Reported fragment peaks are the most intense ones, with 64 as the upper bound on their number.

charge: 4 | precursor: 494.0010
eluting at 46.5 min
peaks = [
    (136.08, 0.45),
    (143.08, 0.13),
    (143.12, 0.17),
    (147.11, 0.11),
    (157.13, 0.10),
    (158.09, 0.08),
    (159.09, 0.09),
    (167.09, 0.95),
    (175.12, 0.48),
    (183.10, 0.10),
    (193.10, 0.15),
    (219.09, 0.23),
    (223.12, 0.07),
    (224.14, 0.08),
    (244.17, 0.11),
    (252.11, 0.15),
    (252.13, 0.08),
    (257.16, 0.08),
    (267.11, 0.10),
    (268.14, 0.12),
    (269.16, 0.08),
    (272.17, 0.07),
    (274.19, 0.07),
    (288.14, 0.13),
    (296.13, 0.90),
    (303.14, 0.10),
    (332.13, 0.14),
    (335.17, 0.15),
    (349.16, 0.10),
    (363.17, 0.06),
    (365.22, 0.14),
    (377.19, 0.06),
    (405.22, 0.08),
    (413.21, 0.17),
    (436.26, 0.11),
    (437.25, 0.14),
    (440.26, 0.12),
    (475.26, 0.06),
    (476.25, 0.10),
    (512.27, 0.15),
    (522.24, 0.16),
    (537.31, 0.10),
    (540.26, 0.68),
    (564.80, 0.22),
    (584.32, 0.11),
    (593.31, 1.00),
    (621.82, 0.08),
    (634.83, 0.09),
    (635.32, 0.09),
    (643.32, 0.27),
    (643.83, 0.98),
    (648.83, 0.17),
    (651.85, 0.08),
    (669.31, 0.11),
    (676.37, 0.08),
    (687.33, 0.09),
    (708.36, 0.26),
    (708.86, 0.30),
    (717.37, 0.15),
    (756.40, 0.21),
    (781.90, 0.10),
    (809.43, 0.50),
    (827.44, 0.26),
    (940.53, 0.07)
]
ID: (cam)-HTPFFTGYRPQFYVR - 55%; H(cam)TPFFTGYRPQFYVR - 20%
Neutral mass: 1971.975 Da
Peak identities, taking the likeliest candidate:
136.08  Y immonium
158.09  y1-NH3
167.09  a1
175.12  y1
257.16  y2-NH3
268.14  a2
274.19  y2
296.13  b2
377.19  internal GYR
405.22  y6^2+
437.25  y3
522.24  b4-H2O
540.26  b4
564.80  y8^2+
584.32  y4
593.31  y9^2+
634.83  y10-H2O^2+
635.32  y10-NH3^2+
643.83  y10^2+
669.31  b5-H2O
687.33  b5
708.36  y11-H2O^2+
708.86  y11-H2O^2+ 13C
717.37  y11^2+
781.90  y12-H2O^2+
809.43  y6

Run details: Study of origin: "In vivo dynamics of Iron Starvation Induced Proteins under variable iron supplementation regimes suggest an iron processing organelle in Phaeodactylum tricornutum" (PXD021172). Origin (species): Phaeodactylum tricornutum. Recorded for this sample: material: cells. The digestion used trypsin. Source instrument: Q Exactive Plus.